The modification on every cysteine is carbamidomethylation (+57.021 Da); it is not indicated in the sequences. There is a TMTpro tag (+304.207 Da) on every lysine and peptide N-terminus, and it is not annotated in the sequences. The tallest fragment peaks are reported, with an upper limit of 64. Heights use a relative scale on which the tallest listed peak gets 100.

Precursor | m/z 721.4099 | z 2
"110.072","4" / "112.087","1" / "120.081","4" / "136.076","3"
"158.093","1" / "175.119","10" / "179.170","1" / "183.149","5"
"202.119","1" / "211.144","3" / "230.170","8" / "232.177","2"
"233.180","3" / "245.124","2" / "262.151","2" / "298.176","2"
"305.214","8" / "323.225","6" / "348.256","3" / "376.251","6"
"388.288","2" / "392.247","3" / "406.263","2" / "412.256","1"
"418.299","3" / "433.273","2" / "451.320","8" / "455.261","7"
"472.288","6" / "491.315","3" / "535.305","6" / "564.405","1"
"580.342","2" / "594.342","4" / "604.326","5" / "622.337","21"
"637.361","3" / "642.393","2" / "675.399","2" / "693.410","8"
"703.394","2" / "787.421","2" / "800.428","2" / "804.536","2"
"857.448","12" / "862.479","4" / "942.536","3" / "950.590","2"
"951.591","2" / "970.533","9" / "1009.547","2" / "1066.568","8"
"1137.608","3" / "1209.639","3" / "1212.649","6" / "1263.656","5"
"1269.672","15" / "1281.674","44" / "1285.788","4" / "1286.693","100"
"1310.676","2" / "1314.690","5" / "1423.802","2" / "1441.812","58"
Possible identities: {"AGFGYGLPISR": "99%"}
Elemental formula: C61[13C]7H105N15[15N]2O17
Calculated mass: 1440.8050 Da
Mass error: +0.2 ppm
Share of listed intensity explained: 34%
Cleavages seen: 9 of 10
Neutral mass: 1440.805 Da
Ions assigned:
Imm-R-NH3: 112.087
Imm-F: 120.081
Imm-Y: 136.076
y1-NH3: 158.093
y1: 175.119
y2-NH3: 245.124
y2: 262.151
whole tag: 305.214
a1: 348.256
b1: 376.251
b2: 433.273
y4-NH3: 455.261
y4: 472.288
b3: 580.342
b4: 637.361
y6: 642.393
b5: 800.428
b6: 857.448
y8: 862.479
a7: 942.536
b7: 970.533
y9: 1009.547
y10: 1066.568
p: 1441.812

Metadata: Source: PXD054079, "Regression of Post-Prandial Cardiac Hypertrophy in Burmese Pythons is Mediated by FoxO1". Taxonomy: Python bivittatus. Experimental condition: material: heart ventricle tissue; mixed: pooled feeding timepoints (TMT multiplex). Peptides were produced with trypsin as the protease. For these measurements the instrument was Q Exactive HF-X. The software merged each recognised isotope cluster into one peak at charge 1.